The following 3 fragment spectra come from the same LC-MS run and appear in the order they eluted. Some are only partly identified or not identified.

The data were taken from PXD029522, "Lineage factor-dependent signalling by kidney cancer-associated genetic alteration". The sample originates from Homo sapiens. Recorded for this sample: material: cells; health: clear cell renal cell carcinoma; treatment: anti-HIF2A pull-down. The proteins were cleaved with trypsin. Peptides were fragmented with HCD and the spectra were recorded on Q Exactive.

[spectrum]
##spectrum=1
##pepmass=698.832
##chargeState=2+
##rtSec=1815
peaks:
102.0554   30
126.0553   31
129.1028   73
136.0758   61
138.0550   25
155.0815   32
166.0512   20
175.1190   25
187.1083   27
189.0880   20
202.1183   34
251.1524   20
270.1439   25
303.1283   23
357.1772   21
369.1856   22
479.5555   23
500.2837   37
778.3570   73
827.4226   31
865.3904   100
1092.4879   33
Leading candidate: unassigned

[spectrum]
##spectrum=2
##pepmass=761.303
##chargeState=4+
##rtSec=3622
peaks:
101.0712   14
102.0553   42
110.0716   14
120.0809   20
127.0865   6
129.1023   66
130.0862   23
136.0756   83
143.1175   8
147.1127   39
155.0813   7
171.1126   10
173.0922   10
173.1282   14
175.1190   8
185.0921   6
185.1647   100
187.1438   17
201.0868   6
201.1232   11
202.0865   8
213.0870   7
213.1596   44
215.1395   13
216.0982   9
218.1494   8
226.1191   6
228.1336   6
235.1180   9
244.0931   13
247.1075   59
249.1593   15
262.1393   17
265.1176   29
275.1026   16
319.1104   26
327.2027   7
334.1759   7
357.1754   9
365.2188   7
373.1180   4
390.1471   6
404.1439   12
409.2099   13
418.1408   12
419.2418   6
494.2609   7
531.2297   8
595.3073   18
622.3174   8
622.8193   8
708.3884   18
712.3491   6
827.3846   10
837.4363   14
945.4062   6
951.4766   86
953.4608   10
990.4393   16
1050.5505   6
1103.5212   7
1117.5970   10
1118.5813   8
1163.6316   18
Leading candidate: not identified

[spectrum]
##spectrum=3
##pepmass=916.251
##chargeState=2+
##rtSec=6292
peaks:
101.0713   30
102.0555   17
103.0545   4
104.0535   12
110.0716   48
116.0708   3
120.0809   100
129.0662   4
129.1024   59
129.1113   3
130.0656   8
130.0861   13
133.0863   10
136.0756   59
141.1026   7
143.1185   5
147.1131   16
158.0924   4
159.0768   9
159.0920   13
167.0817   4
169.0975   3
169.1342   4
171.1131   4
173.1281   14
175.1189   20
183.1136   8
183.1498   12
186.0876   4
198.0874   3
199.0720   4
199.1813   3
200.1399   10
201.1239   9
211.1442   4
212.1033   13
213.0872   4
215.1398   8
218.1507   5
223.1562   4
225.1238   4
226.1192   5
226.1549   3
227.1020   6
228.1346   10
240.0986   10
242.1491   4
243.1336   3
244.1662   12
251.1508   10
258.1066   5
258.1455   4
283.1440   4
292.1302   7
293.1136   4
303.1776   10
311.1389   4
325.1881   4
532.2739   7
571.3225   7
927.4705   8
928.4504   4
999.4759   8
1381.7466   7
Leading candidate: unassigned